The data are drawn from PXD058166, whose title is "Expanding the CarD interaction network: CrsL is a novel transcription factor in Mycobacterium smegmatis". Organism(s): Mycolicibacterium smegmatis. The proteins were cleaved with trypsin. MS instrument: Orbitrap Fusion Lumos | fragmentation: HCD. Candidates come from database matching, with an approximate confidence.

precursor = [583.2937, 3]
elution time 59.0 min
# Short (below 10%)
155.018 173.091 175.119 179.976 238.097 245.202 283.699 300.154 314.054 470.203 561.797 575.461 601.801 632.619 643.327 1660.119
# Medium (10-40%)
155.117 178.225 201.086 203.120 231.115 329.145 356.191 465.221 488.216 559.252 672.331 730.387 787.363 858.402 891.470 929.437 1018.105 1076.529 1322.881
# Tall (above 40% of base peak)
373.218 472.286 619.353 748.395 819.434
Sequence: VMAADAIDAAAEFVPTR
Chance of being right: 99%
Molecular formula: C76H122N20O25S
Calculated monoisotopic mass: 1746.8611 Da
Matched intensity: 77%
Bond coverage: 12 of 16
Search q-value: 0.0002
From protein: Glycerol-3-phosphate dehydrogenase (MSMEG_1736, A0QT70)
Protein's organism: Mycolicibacterium smegmatis
Residues whose order the peaks leave open: V1-M2, A3-D5, P15-T16
Assignments:
175.119  y1
373.218  y3
472.286  y4
619.353  y5
748.395  y6
819.434  y7
1076.529  y10
231.115  b2
488.216  b5
559.252  b6
672.331  b7
787.363  b8
858.402  b9
929.437  b10
356.191  y3-NH3
730.387  y6-H2O
470.203  b5-H2O
203.120  a2
173.091  int. AE-CO
201.086  int. AE
300.154  int. DAI
329.145  int. AADA